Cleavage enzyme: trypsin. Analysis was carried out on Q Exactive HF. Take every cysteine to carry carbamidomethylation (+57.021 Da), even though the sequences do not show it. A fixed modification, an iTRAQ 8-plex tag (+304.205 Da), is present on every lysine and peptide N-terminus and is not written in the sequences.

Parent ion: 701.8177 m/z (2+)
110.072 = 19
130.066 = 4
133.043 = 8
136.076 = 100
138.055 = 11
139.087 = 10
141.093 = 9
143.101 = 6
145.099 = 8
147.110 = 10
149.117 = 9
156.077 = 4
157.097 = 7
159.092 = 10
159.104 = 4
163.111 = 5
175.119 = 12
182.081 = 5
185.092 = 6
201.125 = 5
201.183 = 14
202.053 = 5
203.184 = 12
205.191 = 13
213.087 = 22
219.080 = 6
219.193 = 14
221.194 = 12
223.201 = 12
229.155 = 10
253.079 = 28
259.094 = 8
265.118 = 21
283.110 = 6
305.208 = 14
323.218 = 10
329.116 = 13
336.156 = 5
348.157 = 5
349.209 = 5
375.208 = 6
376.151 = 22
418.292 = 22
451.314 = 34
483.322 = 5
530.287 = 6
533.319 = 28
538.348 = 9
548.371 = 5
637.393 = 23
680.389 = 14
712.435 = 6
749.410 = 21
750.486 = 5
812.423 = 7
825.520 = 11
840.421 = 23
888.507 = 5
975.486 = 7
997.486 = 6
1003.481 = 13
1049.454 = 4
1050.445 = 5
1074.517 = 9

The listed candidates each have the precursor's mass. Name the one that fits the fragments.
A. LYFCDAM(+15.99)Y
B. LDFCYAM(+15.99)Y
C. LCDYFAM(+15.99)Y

Best fit: B
For the b and y ions, the match counts are 5 for A, 8 for B and 5 for C.

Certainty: 99%
Assignments:
mz,ion
133.043,imm. C(cam)
136.076,imm. Y
182.081,y1
265.118,y2-CH4SO
329.116,y2
336.156,y3-CH4SO
418.292,b1
533.319,b2
680.389,b3
812.423,a4
840.421,b4
975.486,a5
1003.481,b5
1074.517,b6